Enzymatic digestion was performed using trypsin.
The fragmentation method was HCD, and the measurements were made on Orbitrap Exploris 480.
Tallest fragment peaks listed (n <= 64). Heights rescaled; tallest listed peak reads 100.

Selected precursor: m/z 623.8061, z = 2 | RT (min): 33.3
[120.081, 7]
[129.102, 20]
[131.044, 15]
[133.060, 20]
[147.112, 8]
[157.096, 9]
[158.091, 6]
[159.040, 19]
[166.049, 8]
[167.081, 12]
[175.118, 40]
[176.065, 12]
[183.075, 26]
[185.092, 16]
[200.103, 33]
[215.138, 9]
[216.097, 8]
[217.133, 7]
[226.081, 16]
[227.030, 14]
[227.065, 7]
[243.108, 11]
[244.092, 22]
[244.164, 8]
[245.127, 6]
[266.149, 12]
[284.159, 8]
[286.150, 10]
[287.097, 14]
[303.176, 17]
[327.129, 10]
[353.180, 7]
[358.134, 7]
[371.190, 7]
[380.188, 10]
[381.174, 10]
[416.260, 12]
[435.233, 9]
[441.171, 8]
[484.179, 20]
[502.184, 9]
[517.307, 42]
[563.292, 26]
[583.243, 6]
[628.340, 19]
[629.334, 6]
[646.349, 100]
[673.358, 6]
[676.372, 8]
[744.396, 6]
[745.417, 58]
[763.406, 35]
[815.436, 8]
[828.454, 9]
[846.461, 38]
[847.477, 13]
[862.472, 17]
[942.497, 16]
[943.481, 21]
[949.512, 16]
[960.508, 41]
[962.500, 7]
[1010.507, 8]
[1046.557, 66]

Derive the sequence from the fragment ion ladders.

The neutral mass calculated from the precursor m/z 623.8061 and charge 2+ is 1245.598 Da.

In the y series, reading runs from the C-terminus and begins at water plus a proton (19.018):
y1 175.118: +156.100 = R
y2 303.176: +128.058 = Q
y3 416.260: +113.084 = L/I
y4 517.307: +101.047 = T
y5 646.349: +129.042 = E
y6 745.417: +99.068 = V
y7 846.461: +101.044 = T
y8 960.508: +114.047 = N
What is left from the last y ion to MH+: 286.10 = a gap that this step does not resolve

Reading the b ions from the N-terminus, with a proton (1.007) as the start:
b1 159.040: +158.033 = D with the terminal +43.01
b2 287.097: +128.057 = Q
b4 502.184: +215.087 = tentatively N + T, or Q + S, order unknown

The matching peptide is [Carbamyl]-DQNTVETLQR; 1245.595 Da is its calculated mass. The masses do not tell L from I, so that choice is not read from the ladders.

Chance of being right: 90%
Fragment assignments: 131.04 (a1) | 158.09 (y1-NH3) | 159.04 (b1) | 175.12 (y1) | 215.14 (int(TL)) | 216.10 (int(NT)) | 243.11 (int(QN)) | 286.15 (y2-NH3) | 287.10 (b2) | 303.18 (y2) | 416.26 (y3) | 484.18 (b4-H2O) | 502.18 (b4) | 517.31 (y4) | 583.24 (b5-H2O) | 628.34 (y5-H2O) | 646.35 (y5) | 745.42 (y6) | 828.45 (y7-H2O) | 846.46 (y7) | 942.50 (y8-H2O) | 943.48 (y8-NH3) | 960.51 (y8)